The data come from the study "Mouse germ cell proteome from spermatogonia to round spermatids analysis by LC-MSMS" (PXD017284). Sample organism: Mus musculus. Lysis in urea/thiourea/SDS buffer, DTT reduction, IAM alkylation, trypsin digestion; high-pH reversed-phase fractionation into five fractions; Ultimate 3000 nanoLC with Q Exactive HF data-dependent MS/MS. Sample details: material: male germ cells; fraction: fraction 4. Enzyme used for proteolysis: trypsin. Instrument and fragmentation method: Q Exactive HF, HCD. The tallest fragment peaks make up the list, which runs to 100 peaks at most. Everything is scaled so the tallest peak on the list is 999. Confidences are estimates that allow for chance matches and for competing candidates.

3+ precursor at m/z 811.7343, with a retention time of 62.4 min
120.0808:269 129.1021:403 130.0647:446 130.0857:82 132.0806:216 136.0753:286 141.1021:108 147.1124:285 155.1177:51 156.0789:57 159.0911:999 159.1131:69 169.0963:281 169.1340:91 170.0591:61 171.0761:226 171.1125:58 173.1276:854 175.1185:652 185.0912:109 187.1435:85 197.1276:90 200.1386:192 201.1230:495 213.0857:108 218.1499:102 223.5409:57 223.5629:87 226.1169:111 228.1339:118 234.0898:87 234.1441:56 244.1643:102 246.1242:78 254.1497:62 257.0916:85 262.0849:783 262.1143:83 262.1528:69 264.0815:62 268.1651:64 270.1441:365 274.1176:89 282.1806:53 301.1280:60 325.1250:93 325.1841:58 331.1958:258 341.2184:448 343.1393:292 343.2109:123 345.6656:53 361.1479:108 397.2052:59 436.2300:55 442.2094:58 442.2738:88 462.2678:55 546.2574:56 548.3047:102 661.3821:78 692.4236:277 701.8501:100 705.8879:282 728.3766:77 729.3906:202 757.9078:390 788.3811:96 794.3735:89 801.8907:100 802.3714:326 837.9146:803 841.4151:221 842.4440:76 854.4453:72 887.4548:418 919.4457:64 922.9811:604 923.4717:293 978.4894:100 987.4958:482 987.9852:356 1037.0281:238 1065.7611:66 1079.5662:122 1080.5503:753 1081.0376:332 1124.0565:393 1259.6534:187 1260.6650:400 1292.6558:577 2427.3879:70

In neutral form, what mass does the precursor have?
It is 2432.181 Da, since (m/z − 1.00728) × 3 gives that value.

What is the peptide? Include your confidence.
WSSVEAVC[Carbamidomethyl]GYGSQEALPLRPAR
Conf.: 99%

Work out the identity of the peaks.
175.1185 -> y1, 343.2109 -> y3, 729.3906 -> y13(2+), 757.9078 -> y14(2+), 837.9146 -> y15(2+), 887.4548 -> y16(2+), 922.9811 -> y17(2+), 987.4958 -> y18(2+), 1037.0281 -> y19(2+), 1080.5503 -> y20(2+), 1124.0565 -> y21(2+), 274.1176 -> b2, 361.1479 -> b3, 692.4236 -> y6-NH3, 978.4894 -> y18-H2O(2+), 343.1393 -> b3-H2O, 442.2094 -> b4-H2O, 246.1242 -> a2, 282.1806 -> internal ALP, 136.0753 -> immonium Y, 159.0911 -> immonium W

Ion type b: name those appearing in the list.
b2 and b3.

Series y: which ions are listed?
y1, y3, y13, y14, y15, y16, y17, y18, y19, y20 and y21.

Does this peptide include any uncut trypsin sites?
No, none.

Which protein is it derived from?
TAF6-like RNA polymerase II p300/CBP-associated factor-associated factor 65 kDa subunit 6L (Taf6l, Q8R2K4), residues 74 to 95.